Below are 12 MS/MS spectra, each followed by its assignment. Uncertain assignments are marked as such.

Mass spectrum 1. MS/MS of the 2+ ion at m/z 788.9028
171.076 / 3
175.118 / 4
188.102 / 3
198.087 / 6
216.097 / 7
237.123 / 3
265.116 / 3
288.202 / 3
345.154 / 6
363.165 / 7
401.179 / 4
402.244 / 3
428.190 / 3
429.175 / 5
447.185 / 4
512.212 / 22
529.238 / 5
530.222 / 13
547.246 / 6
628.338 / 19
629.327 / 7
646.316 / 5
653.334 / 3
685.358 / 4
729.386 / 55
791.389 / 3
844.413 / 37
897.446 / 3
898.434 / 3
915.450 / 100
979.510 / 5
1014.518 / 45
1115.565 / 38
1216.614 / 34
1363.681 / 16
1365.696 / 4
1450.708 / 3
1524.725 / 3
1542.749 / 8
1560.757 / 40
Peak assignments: 175.118 y1, 288.202 y2, 844.413 b8, 897.446 b9-H2O, 898.434 b9-NH3, 915.450 b9
Putative peptide: MIAAEAEKAASESLR
Confidence in the match: 40%
Other possibilities: MKEQLREMENLR, 10%
Different peptides fit this precursor.

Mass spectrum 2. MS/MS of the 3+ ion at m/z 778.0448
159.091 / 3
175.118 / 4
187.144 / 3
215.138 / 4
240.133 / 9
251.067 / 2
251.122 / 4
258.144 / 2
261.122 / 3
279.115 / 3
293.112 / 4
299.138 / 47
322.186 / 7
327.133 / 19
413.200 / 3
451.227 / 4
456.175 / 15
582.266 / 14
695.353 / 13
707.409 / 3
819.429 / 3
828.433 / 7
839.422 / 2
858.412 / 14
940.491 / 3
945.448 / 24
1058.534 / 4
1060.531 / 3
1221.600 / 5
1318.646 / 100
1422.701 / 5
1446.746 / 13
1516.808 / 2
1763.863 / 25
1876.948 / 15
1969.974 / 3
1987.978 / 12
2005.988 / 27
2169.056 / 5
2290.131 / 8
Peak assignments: 175.118 y1, 240.133 internal-EK-H2O, 258.144 internal-EK, 261.122 internal-PY, 293.112 internal-YE, 299.138 a2, 322.186 y2, 327.133 b2, 451.227 y3, 456.175 b3, 582.266 y4, 695.353 y5, 858.412 y6, 945.448 y7, 1058.534 y8, 1221.600 y9, 1318.646 y10, 1446.746 y11, 1763.863 y14, 1876.948 y15, 1987.978 y16-H2O, 2005.988 y16, 2169.056 y17
Putative peptide: YYEISTEKPYLSYLMEFR
Confidence in the match: 99%
Molecular formula: C110H158N22O32S | Explained intensity: 86%

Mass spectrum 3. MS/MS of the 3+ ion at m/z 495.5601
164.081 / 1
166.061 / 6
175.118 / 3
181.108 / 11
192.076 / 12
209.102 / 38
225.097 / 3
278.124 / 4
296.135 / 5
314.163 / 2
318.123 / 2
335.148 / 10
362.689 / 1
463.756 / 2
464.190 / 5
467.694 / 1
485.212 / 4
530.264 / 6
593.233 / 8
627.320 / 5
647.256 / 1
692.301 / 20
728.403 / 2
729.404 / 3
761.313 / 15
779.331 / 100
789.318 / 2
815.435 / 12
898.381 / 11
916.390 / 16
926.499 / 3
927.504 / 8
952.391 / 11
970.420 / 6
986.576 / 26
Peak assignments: 175.118 y1, 314.163 y7++, 362.689 y8++, 530.264 y6, 627.320 y7, 647.256 b5
Putative peptide: SREC(cam)NNPPPSGGGR
Confidence in the match: 90%
Molecular formula: C57H93N23O22S | Explained intensity: 5%

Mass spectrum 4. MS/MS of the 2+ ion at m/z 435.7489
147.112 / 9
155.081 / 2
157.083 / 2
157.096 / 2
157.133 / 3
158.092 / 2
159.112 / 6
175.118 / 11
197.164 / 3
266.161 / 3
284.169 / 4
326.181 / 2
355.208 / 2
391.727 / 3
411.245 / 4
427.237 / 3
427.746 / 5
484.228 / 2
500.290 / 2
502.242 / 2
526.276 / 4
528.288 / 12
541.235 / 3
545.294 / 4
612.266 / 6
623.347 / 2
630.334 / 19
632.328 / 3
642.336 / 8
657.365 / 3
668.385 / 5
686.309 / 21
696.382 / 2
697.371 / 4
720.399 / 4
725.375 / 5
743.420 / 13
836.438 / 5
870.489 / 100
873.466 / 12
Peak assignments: 158.092 y1-NH3, 175.118 y1, 427.237 precursor-NH3++, 526.276 b6, 657.365 y7, 668.385 a8, 696.382 b8, 697.371 y8-NH3, 870.489 precursor
Putative peptide: RGAPGSAVR
Confidence in the match: 90%
Molecular formula: C35H63N15O11 | Explained intensity: 43%

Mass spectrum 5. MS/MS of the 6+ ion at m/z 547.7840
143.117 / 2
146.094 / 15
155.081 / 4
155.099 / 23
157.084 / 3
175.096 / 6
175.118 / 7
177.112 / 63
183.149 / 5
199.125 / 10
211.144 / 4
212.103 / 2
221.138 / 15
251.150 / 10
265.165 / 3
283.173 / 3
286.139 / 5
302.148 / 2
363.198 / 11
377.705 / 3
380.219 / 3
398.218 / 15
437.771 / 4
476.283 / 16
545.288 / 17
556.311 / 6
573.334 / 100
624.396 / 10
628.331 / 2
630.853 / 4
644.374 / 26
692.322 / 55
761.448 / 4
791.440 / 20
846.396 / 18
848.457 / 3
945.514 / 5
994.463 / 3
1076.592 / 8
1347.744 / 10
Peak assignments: 143.117 a2, 175.118 y1, 286.139 b3, 437.771 y7++, 624.396 y5, 761.448 y6, 1076.592 y9, 1347.744 y12
Putative peptide: VADALTNAVAHVDDM(ox)PNALSALSDLHAHKLR
Confidence in the match: 90%
Molecular formula: C140H229N43O46S | Explained intensity: 10%

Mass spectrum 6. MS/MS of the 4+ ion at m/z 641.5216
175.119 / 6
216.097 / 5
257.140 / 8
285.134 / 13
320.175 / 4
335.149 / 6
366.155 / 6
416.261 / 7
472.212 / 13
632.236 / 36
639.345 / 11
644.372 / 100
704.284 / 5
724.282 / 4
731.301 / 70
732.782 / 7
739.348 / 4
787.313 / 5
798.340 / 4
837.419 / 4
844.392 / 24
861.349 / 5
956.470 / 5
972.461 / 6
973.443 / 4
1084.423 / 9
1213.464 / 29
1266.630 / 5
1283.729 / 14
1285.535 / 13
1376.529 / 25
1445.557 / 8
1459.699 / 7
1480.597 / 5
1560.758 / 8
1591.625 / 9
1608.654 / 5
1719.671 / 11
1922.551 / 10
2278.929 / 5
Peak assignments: 175.119 y1, 216.097 internal-SQ, 257.140 a2, 285.134 b2, 335.149 y2, 366.155 y5++, 472.212 y3, 632.236 y4, 704.284 b6, 731.301 y5, 787.313 b13-H2O++, 844.392 y6, 972.461 y7, 1084.423 b9, 1213.464 b10, 1376.529 b11, 1445.557 b12-H2O, 1591.625 b13, 1719.671 b14, 2278.929 y18
Putative peptide: HFATSC(cam)HQDEYSQQIVC(cam)HC(cam)R
Confidence in the match: 99%
Molecular formula: C105H155N35O35S3 | Explained intensity: 57%

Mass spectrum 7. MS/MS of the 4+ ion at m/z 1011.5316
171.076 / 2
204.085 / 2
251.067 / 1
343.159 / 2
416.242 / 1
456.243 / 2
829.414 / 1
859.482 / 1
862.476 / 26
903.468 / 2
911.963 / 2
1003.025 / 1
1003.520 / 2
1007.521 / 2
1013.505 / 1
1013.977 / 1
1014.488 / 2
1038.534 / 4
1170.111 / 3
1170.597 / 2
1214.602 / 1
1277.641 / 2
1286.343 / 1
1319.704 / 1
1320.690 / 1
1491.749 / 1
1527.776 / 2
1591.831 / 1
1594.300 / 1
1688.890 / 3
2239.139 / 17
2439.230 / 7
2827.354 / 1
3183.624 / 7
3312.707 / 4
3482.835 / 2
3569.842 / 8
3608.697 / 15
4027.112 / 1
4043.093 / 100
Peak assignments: 171.076 b2-H2O, 343.159 b4-H2O, 456.243 b5-H2O, 859.482 b9, 862.476 y7, 1003.025 y19++, 1003.520 y19++ iso1, 1038.534 y20++, 1491.749 b15, 1591.831 y15, 1688.890 b17-NH3, 2239.139 y21, 2439.230 y23, 3312.707 y31, 3482.835 y33, 3569.842 y34, 4043.093 precursor
Putative peptide: STATISGLKPGVDYTITVYAVTGRGDSPASSKPISINYR
Confidence in the match: 90%
Molecular formula: C178H288N48O59 | Explained intensity: 77%

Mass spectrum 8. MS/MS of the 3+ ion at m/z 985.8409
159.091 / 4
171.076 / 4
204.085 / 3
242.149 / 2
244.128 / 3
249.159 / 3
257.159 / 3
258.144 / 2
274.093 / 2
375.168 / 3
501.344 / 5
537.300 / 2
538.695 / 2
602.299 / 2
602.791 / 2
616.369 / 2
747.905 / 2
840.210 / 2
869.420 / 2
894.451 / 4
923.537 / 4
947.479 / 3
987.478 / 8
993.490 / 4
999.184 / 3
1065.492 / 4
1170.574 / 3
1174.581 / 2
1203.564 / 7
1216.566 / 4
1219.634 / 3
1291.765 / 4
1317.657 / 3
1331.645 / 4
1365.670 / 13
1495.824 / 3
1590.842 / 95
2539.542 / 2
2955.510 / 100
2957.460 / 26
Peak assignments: 159.091 immonium W, 249.159 a2, 257.159 y2-H2O, 258.144 y2-NH3, 375.168 internal-WST, 501.344 y4, 616.369 y5, 923.537 y8, 1170.574 b20++, 1365.670 b11, 1590.842 y14, 2955.510 precursor
Putative peptide: YLDKTEQWSTLPPETKDHAVDLIQK
Confidence in the match: 60%

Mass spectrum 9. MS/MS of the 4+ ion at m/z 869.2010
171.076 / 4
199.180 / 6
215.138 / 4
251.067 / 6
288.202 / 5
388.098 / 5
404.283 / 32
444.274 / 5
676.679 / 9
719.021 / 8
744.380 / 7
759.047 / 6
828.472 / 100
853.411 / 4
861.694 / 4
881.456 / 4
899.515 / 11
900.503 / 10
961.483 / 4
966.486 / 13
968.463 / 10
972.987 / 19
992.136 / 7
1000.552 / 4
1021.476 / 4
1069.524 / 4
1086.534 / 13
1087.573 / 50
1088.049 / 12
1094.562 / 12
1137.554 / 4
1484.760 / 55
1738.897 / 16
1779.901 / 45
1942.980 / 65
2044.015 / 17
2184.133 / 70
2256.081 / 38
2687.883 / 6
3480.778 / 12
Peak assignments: 215.138 internal-TL, 828.472 y7, 881.456 b8, 899.515 y8, 1000.552 y9, 1087.573 y10, 1137.554 b21++, 1484.760 b14, 1779.901 b17, 1942.980 b18, 2044.015 b19, 2256.081 b21-H2O
Putative peptide: SPASERRPLGNFTAPPTYTETLSTAPLASWVR
Confidence in the match: 90%
Molecular formula: C155H241N43O48 | Explained intensity: 56%

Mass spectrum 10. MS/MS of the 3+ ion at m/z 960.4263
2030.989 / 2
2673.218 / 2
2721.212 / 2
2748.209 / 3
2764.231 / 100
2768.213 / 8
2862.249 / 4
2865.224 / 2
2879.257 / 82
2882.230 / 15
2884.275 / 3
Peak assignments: 2030.989 y17, 2764.231 y22, 2879.257 precursor
Putative peptide: DPC(cam)C(cam)C(cam)RPVTC(cam)QTTVC(cam)RPVTC(cam)VPR
Confidence in the match: 60%

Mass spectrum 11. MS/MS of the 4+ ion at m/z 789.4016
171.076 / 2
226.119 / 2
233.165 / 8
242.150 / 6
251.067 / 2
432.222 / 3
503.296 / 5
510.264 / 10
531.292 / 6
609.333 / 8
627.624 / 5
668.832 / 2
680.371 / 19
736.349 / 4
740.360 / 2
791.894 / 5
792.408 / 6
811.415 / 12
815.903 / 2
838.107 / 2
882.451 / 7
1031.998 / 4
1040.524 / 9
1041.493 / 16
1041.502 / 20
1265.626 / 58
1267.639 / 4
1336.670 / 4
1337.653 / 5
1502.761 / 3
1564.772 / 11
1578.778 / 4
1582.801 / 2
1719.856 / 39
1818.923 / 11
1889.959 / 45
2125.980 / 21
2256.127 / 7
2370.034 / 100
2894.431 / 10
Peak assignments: 226.119 internal-PQ, 233.165 a2, 242.150 internal-LQ, 510.264 y4, 609.333 y5, 668.832 y13++, 680.371 y6, 791.894 b14++, 811.415 y7, 882.451 y8, 1040.524 y10, 1265.626 y12, 1336.670 y13, 1564.772 b14-H2O, 1582.801 b14, 1719.856 b15, 1818.923 b16, 1889.959 b17, 2256.127 b21-NH3, 2894.431 y27
Putative peptide: FLQEQGHRAEATTLHVAPQGTAMAVSTFR
Confidence in the match: 90%
Molecular formula: C137H216N42O42S | Explained intensity: 56%

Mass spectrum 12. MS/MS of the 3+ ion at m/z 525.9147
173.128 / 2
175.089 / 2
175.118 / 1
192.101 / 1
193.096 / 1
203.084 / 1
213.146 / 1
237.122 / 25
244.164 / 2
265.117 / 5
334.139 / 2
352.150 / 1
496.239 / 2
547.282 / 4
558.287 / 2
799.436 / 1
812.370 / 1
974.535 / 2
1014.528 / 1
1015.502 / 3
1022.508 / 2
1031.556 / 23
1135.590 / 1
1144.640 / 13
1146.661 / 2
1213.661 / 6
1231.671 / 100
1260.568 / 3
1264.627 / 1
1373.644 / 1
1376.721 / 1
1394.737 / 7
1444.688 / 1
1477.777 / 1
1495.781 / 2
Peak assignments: 175.089 a2, 203.084 b2, 496.239 y4, 1260.568 y10, 1373.644 y11, 1444.688 y12
Putative peptide: MALNMNNYKGYEK
Confidence in the match: 90%
Molecular formula: C68H106N18O21S2 | Explained intensity: 5%

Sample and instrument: Derived from Homo sapiens. Cleavage enzyme: trypsin. Recorded on Q Exactive.